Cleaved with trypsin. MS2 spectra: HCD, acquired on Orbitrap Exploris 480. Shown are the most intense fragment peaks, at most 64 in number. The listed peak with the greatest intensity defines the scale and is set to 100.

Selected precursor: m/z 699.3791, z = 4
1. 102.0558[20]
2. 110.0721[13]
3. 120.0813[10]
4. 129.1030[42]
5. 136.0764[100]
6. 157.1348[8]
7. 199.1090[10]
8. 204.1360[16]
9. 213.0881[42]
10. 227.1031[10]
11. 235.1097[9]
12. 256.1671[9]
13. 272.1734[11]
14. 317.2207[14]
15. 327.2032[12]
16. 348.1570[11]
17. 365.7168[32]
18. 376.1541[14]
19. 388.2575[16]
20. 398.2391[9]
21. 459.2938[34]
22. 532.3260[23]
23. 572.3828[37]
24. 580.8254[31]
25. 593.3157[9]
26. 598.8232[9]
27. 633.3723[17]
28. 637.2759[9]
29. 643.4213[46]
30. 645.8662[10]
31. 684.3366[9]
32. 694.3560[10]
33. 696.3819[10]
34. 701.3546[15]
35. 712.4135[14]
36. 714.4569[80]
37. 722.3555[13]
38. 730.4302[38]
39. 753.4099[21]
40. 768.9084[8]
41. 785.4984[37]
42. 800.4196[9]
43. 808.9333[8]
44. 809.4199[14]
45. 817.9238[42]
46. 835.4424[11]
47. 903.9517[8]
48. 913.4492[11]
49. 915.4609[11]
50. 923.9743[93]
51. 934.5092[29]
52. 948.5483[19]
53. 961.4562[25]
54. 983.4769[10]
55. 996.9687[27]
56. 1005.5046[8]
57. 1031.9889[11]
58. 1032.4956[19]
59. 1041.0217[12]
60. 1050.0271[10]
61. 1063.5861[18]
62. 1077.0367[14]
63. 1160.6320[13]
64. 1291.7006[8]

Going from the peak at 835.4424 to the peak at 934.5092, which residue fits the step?
The difference is 99.0668, which corresponds to valine (V), residue mass 99.0684.

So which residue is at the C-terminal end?
K (lysine).

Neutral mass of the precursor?
The calculation (m/z − 1.00728) × 4 returns 2793.487 Da.

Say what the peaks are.
204.1360 is y2, 317.2207 is y3, 388.2575 is y4, 459.2938 is y5, 572.3828 is y6, 643.4213 is y7, 714.4569 is y8, 785.4984 is y9, 948.5483 is y10, 1063.5861 is y11, 1160.6320 is y12, 580.8254 is y12++, 593.3157 is b5, 722.3555 is b6, 835.4424 is b7, 934.5092 is b8, 645.8662 is b11++, 696.3819 is b12++, 753.4099 is b13++, 817.9238 is b14++, 923.9743 is b16++, 1005.5046 is b17++, 1041.0217 is b18++, 694.3560 is b18+++, 129.1030 is y1-H2O, 808.9333 is b14-H2O++, 809.4199 is b14-NH3++, 915.4609 is b16-NH3++, 1032.4956 is b18-NH3++, 199.1090 is internal EP-CO, 213.0881 is internal PD, 227.1031 is internal EP, 235.1097 is internal AY, 256.1671 is internal AAL, 327.2032 is internal AAAL, 376.1541 is internal PDY, 102.0558 is imm. E, 136.0764 is imm. Y

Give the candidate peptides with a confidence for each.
{"KVAYMELVKEVTNEPDYAAALAALGK": 0.99}

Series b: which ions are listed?
b5, b6, b7, b8, b11, b12, b13, b14, b16, b17 and b18.